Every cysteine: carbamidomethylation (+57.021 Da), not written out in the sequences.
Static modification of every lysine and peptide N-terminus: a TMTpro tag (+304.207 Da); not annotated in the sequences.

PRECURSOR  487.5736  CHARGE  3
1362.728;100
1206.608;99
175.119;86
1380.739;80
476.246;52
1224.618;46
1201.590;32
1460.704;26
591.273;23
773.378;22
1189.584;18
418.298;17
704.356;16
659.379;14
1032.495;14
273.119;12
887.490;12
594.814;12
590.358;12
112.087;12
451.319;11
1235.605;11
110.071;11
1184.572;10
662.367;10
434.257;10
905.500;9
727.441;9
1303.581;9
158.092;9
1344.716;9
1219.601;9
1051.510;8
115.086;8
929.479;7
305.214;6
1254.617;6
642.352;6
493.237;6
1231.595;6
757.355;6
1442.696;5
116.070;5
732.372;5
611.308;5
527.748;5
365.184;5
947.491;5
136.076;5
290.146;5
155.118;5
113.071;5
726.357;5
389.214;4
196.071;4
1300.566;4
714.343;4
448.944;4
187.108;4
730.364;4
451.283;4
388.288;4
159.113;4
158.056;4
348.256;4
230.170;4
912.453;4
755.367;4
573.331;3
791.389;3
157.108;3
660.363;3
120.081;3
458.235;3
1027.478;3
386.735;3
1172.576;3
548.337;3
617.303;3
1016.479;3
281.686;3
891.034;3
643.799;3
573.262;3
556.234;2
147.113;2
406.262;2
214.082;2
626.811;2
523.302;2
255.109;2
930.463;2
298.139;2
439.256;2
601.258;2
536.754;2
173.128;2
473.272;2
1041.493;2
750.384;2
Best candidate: ERS(ph)LDSVDR
How sure: 0.99
Next best: none close
Mods: phosphorylation on S3
Chemical formula: C50[13C]7H99N16[15N]2O24P
Calculated monoisotopic mass: 1459.6993 Da
Error: -0.2 ppm
Bonds covered: 8 of 8
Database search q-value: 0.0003
Source protein: Disks large-associated protein 3 (Dlgap3, P97838)
Location: 928-936
Observed mass: 1459.699 Da
Peak assignments: {"imm R-17": 112.087, "y1-18": 157.108, "y1-17": 158.092, "y1": 175.119, "y2-17": 273.119, "y2": 290.146, "tag ion": 305.214, "b4-98^2": 386.735, "y3": 389.214, "a1": 406.262, "b1": 434.257, "y4-18": 458.235, "y4": 476.246, "b5^2": 493.237, "b6-18^2": 527.748, "b6^2": 536.754, "y5-18": 573.262, "b2-17": 573.331, "b2": 590.358, "y5": 591.273, "b8-98^2": 594.814, "b8^2": 643.799, "b3-98": 659.379, "y6": 704.356, "b3": 757.355, "y7-98": 773.378, "b5-98": 887.490, "y8-98": 929.479, "prec": 1460.704}

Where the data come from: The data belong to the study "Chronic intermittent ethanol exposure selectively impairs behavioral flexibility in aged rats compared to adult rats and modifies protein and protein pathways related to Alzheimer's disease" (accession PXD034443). Species sampled: Rattus norvegicus. The protease here was trypsin. MS/MS acquired on Q Exactive HF.